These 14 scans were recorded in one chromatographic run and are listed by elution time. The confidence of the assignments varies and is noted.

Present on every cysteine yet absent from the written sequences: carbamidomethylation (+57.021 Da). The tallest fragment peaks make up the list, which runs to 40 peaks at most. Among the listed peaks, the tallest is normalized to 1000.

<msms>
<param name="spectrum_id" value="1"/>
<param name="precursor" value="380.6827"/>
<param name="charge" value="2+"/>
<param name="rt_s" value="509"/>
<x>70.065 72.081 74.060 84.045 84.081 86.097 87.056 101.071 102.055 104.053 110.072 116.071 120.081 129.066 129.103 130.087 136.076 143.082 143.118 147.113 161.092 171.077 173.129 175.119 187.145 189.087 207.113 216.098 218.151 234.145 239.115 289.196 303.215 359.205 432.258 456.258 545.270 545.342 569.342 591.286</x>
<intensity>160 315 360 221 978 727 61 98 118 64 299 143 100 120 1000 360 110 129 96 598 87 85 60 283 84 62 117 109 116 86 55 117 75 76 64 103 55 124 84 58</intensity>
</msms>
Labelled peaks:
m/z 175.119: y1
m/z 359.205: y3
m/z 545.270: y5
m/z 216.098: b2
m/z 74.060: a1
m/z 70.065: immonium P
m/z 87.056: immonium N
Best candidate: TNADSPR
Estimated confidence: 85%
Modifications: none | Neutral mass: 759.351 Da | Order not fixed by the main ion series: T1-N2, A3-D4, S5-P6

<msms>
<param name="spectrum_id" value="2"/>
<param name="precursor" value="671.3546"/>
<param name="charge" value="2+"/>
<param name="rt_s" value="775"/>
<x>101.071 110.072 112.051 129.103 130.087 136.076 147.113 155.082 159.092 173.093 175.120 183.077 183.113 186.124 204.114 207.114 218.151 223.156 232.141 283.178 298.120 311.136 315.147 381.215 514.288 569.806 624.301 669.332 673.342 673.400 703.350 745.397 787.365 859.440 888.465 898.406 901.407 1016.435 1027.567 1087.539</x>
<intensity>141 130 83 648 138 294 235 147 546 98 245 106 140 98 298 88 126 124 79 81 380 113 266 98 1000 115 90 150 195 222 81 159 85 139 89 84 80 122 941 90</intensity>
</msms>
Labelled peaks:
m/z 175.120: y1
m/z 745.397: y7
m/z 1027.567: y10
m/z 514.288: y10 2+
m/z 315.147: b2
m/z 569.806: y11-NH3 2+
m/z 298.120: b2-NH3
m/z 155.082: PG internal
m/z 186.124: GK internal
m/z 283.178: PGK internal
m/z 101.071: immonium Q
m/z 159.092: immonium W
Best candidate: WQPGKNNGVSVR
Estimated confidence: 90%
Modifications: none | Neutral mass: 1340.695 Da | Order not fixed by the main ion series: W1-Q2, P3-K5, N6-V11

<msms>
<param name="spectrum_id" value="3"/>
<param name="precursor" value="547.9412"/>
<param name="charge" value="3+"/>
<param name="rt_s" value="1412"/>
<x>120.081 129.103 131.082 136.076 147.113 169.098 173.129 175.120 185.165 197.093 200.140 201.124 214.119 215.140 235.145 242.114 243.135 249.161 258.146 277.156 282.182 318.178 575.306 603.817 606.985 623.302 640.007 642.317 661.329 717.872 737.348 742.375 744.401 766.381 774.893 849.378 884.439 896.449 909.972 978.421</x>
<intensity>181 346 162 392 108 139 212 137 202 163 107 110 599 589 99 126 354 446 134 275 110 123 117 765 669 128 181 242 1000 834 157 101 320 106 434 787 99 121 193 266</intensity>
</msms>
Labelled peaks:
m/z 175.120: y1
m/z 896.449: y7
m/z 642.317: y11 2+
m/z 742.375: y13 2+
m/z 242.114: b3-H2O
m/z 131.082: a2
m/z 136.076: immonium Y
Best candidate: SATVNSSVSDVEKYR
Estimated confidence: 90%
Modifications: none | Neutral mass: 1640.802 Da | Order not fixed by the main ion series: S1-A2, T3-V4, N5-V8, S9-Y14

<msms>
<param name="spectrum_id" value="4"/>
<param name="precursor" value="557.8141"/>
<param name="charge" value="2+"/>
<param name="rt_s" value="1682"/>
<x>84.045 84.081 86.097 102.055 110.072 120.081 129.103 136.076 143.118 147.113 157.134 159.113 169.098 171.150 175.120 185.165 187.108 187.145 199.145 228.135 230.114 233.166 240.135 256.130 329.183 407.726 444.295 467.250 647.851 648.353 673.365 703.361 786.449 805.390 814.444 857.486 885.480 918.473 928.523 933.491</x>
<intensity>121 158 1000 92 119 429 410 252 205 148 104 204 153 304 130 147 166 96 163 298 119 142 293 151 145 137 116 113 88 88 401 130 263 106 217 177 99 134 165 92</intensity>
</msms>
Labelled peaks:
m/z 175.120: y1
m/z 444.295: y4
m/z 673.365: y6
m/z 786.449: y7
m/z 857.486: y8
m/z 928.523: y9
m/z 187.108: b2
m/z 329.183: b4
m/z 169.098: b2-H2O
m/z 240.135: b3-H2O
m/z 159.113: a2
m/z 228.135: IN internal
m/z 230.114: SAA internal
m/z 86.097: immonium L/I
Best candidate: VSAAINDVGLR
Estimated confidence: 99%
Modifications: none | Neutral mass: 1113.614 Da | Order not fixed by the main ion series: V1-S2, N6-D7, V8-L10

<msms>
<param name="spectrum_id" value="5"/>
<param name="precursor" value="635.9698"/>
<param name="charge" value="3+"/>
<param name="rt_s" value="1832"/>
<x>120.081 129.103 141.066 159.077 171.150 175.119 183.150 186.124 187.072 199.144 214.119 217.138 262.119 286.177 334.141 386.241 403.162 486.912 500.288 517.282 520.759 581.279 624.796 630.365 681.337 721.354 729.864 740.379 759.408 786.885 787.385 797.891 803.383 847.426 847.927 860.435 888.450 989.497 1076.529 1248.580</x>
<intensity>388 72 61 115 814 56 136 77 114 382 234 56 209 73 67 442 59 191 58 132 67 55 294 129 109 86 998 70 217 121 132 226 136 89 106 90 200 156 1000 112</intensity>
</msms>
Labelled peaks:
m/z 175.119: y1
m/z 581.279: y10 2+
m/z 1248.580: y11
m/z 624.796: y11 2+
m/z 681.337: y12 2+
m/z 729.864: y13 2+
m/z 786.885: y14 2+
m/z 187.072: b2
m/z 334.141: b3
m/z 721.354: y13-NH3 2+
m/z 159.077: a2
m/z 120.081: immonium F
m/z 787.385: y14 2+ iso1
Best candidate: GEFNPISDNDSELGKQR
Estimated confidence: 90%
Modifications: none | Neutral mass: 1904.888 Da | Order not fixed by the main ion series: G1-E2, D8-Q16

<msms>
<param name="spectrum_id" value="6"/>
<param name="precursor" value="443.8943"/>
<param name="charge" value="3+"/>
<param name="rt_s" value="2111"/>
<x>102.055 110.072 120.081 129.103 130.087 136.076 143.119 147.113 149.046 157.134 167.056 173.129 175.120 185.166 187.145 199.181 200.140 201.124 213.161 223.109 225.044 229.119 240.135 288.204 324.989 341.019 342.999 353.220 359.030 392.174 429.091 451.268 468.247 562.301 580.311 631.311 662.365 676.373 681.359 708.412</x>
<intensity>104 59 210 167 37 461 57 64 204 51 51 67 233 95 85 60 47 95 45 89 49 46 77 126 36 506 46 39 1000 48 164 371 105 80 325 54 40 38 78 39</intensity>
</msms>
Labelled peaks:
m/z 175.120: y1
m/z 288.204: y2
m/z 451.268: y3
m/z 580.311: y4
m/z 681.359: y5
m/z 562.301: y4-H2O
m/z 240.135: b2-H2O
m/z 353.220: b3-H2O
m/z 468.247: b4-H2O
m/z 631.311: b5-H2O
m/z 102.055: a1
m/z 136.076: immonium Y
Best candidate: EKIDYTEYIR
Estimated confidence: 99%
Modifications: none | Neutral mass: 1328.661 Da | Order not fixed by the main ion series: E1-Y5

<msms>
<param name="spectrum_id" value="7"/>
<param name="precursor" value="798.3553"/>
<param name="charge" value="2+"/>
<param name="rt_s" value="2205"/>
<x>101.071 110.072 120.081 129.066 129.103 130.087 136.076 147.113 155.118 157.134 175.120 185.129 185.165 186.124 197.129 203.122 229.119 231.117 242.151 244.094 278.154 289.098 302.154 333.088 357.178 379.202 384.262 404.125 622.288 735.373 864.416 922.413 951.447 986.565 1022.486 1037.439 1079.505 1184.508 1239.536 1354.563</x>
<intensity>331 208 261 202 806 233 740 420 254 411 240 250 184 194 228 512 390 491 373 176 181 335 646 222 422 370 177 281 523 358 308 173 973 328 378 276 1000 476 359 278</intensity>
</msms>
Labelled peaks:
m/z 147.113: y1
m/z 278.154: y2
m/z 379.202: y3
m/z 622.288: y5
m/z 735.373: y6
m/z 864.416: y7
m/z 951.447: y8
m/z 1022.486: y9
m/z 1079.505: y10
m/z 1239.536: y11
m/z 1354.563: y12
m/z 129.066: b2
m/z 242.151: b3
m/z 357.178: b4
m/z 129.103: y1-H2O
m/z 130.087: y1-NH3
m/z 101.071: a2
m/z 157.134: AL-CO internal
m/z 185.129: AL internal
m/z 229.119: LD internal
m/z 244.094: NE internal
m/z 289.098: CGA internal
m/z 333.088: DCG internal
m/z 404.125: DCGA internal
Best candidate: GALDCGASEINETMK
Estimated confidence: 99%
Modifications: only the fixed ones | Neutral mass: 1594.696 Da | Order not fixed by the main ion series: G1-A2, N11-E12

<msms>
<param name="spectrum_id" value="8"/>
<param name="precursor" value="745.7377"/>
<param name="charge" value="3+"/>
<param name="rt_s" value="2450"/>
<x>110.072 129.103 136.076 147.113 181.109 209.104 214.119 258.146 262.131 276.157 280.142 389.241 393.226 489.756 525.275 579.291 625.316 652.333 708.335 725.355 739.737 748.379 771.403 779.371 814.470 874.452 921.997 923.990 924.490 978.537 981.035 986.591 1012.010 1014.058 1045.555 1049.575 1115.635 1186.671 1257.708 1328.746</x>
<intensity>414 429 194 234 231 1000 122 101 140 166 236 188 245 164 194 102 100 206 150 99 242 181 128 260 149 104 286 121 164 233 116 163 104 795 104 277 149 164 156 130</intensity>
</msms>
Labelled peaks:
m/z 147.113: y1
m/z 276.157: y2
m/z 389.241: y3
m/z 921.997: y18 2+
m/z 978.537: y19 2+
m/z 1014.058: y20 2+
m/z 1049.575: y21 2+
m/z 209.104: b2
m/z 280.142: b3
m/z 393.226: b4
m/z 579.291: b6
m/z 923.990: b19 2+
m/z 129.103: y1-H2O
m/z 258.146: y2-H2O
m/z 262.131: b3-H2O
m/z 181.109: a2
m/z 739.737: p-H2O 3+
m/z 214.119: AAA internal
m/z 110.072: immonium H
m/z 924.490: b19 2+ iso1
Best candidate: HAALGEDAKAAAEADKIAILEK
Estimated confidence: 90%
Modifications: none | Neutral mass: 2234.191 Da | Order not fixed by the main ion series: G5-E6, D7-I19

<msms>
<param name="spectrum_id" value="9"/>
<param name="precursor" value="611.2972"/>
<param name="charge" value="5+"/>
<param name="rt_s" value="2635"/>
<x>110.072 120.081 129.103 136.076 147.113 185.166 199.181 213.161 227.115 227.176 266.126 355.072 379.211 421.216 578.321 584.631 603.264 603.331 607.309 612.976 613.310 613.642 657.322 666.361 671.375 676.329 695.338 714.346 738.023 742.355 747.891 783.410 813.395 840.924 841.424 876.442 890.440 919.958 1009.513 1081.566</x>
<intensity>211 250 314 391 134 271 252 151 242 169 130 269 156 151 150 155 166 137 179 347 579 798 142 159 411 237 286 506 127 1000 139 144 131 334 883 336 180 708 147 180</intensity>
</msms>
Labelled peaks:
m/z 147.113: y1
m/z 671.375: y7
m/z 1081.566: y11
m/z 666.361: y13 2+
m/z 747.891: y14 2+
m/z 783.410: y15 2+
m/z 840.924: y16 2+
m/z 876.442: y17 2+
m/z 584.631: y17 3+
m/z 919.958: y18 2+
m/z 613.642: y18 3+
m/z 657.322: y19 3+
m/z 676.329: y20 3+
m/z 695.338: y21 3+
m/z 714.346: y22 3+
m/z 738.023: y23 3+
m/z 266.126: b3
m/z 379.211: b4
m/z 613.310: b6
m/z 742.355: b7
m/z 841.424: b8
m/z 421.216: b8 2+
m/z 129.103: y1-H2O
m/z 110.072: immonium H
m/z 136.076: immonium Y
Best candidate: GAHIYAEVAGGGMSADAYHITATHPEGLGAK
Estimated confidence: 99%
Modifications: none | Neutral mass: 3051.450 Da | Order not fixed by the main ion series: G1-H3, Y5-A6, H19-I20, T21-H24, P25-A30

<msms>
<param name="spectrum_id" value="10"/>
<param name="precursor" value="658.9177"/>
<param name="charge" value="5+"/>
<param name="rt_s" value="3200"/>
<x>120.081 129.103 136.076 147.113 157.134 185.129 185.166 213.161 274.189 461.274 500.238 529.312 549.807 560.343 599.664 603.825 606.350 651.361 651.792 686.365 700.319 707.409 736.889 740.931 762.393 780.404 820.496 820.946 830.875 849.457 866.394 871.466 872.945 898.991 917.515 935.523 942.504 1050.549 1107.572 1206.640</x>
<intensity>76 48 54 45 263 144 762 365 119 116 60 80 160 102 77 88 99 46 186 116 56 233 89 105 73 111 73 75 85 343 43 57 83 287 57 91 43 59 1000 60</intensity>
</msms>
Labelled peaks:
m/z 529.312: y5
m/z 549.807: y11 2+
m/z 606.350: y12 2+
m/z 686.365: y13 2+
m/z 736.889: y14 2+
m/z 780.404: y15 2+
m/z 872.945: y18 2+
m/z 651.792: b11 2+
m/z 700.319: b12 2+
m/z 830.875: b15 2+
m/z 866.394: b16 2+
m/z 120.081: immonium F
Best candidate: NETHNHPTEIEPFGGASTCLGGAIRDPLSGR
Estimated confidence: 90%
Modifications: only the fixed ones | Neutral mass: 3289.552 Da | Order not fixed by the main ion series: N1-E11, G21-D26, P27-R31

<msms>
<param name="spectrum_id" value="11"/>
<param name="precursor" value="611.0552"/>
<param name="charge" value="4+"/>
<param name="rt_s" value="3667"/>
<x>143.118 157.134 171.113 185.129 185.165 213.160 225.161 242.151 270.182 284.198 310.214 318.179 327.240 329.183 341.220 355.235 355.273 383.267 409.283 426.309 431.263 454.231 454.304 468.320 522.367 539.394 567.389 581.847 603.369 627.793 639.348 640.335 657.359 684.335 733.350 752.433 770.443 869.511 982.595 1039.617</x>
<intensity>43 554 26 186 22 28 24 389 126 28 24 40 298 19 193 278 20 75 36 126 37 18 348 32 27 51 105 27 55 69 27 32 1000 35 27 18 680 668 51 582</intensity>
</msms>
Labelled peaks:
m/z 733.350: y6
m/z 627.793: b10 2+
m/z 684.335: b11 2+
Best candidate: YRLDHEDPIDILEVDNTEVR
Estimated confidence: 60%
Neutral mass: 2440.192 Da

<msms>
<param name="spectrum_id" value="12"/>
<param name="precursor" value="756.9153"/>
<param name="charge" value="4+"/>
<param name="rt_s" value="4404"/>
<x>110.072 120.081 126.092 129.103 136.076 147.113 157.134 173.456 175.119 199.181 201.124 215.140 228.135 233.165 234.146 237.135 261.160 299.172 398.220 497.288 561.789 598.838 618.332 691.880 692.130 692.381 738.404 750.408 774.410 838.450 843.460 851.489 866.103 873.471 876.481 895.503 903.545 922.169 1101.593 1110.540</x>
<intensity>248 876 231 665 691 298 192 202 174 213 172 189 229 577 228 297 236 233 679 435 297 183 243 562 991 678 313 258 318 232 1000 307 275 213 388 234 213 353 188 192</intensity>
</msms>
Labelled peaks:
m/z 147.113: y1
m/z 234.146: y2
m/z 738.404: y6
m/z 851.489: y7
m/z 895.503: y15 2+
m/z 843.460: y21 3+
m/z 876.481: y22 3+
m/z 922.169: y23 3+
m/z 691.880: y23 4+
m/z 261.160: b2
m/z 398.220: b3
m/z 497.288: b4
m/z 561.789: b9 2+
m/z 618.332: b10 2+
m/z 838.450: b14 2+
m/z 129.103: y1-H2O
m/z 233.165: a2
m/z 215.140: TI internal
m/z 237.135: HV internal
m/z 110.072: immonium H
m/z 120.081: immonium F
m/z 136.076: immonium Y
m/z 692.130: y23 4+ iso1
m/z 692.381: y23 4+ iso2
Best candidate: FLHVPQREDIPETIKEQLIVELYSK
Estimated confidence: 90%
Modifications: none | Neutral mass: 3023.632 Da | Order not fixed by the main ion series: F1-L2, P5-D9, P11-I14, K15-L18, V20-Y23

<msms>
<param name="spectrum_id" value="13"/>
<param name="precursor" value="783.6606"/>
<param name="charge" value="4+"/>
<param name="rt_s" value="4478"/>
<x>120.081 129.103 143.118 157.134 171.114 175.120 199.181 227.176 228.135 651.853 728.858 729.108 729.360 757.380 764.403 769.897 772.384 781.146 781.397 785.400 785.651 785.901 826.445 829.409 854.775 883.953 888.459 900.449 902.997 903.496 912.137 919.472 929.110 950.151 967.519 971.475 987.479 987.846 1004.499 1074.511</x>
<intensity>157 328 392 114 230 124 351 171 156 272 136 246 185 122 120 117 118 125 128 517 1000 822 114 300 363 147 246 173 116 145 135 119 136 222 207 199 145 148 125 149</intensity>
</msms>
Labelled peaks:
m/z 175.120: y1
m/z 769.897: y13 2+
m/z 826.445: y14 2+
m/z 883.953: y15 2+
m/z 854.775: y22 3+
m/z 888.459: y23 3+
m/z 912.137: y24 3+
m/z 950.151: y25 3+
m/z 987.846: y26 3+
m/z 171.114: b2
m/z 919.472: b17 2+
m/z 143.118: a2
Best candidate: AVLNATPEKLEQADLEDDTVEHVLNVIR
Estimated confidence: 90%
Modifications: none | Neutral mass: 3130.613 Da | Order not fixed by the main ion series: A1-V2, P7-A13, E16-D17, D18-I27

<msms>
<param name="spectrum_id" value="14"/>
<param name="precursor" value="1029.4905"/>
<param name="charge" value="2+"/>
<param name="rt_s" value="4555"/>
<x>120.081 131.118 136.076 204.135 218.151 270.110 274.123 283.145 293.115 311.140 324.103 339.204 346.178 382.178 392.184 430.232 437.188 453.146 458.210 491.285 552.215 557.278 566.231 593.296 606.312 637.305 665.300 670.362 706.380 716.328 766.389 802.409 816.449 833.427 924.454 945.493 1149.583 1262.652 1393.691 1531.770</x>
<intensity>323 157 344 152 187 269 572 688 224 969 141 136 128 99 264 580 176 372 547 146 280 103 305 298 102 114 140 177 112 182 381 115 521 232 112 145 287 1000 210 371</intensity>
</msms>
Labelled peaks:
m/z 218.151: y2
m/z 430.232: y4
m/z 593.296: y5
m/z 706.380: y6
m/z 924.454: y8
m/z 1262.652: y12
m/z 1393.691: y13
m/z 274.123: b2
m/z 437.188: b3
m/z 566.231: b4
m/z 665.300: b5
m/z 637.305: a5
m/z 339.204: PGAL internal
m/z 392.184: YEV internal
m/z 453.146: CYE internal
m/z 552.215: CYEV internal
m/z 557.278: PGALSM internal
m/z 136.076: immonium Y
Best candidate: LCYEVMPGALSMLYPDAK
Estimated confidence: 99%
Modifications: only the fixed ones | Neutral mass: 2056.966 Da | Order not fixed by the main ion series: L1-C2, P7-L10, S11-M12, P15-D16, A17-K18

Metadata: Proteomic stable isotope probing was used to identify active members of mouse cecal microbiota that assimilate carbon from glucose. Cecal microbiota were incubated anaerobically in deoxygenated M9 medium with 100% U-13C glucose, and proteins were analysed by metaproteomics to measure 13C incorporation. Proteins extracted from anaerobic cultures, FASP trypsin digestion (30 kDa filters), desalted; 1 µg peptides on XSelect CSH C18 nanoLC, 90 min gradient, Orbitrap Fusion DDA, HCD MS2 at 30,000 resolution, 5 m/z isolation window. The sample: organism: mouse cecal microbiota; treatment: 100% U-13C glucose labelling; medium: deoxygenated M9 medium with 0.3 g/L sodium thioglycolate; setting: anaerobic incubation. The proteins had been digested by trypsin. Precursors were fragmented using HCD; instrument: Orbitrap Fusion Lumos.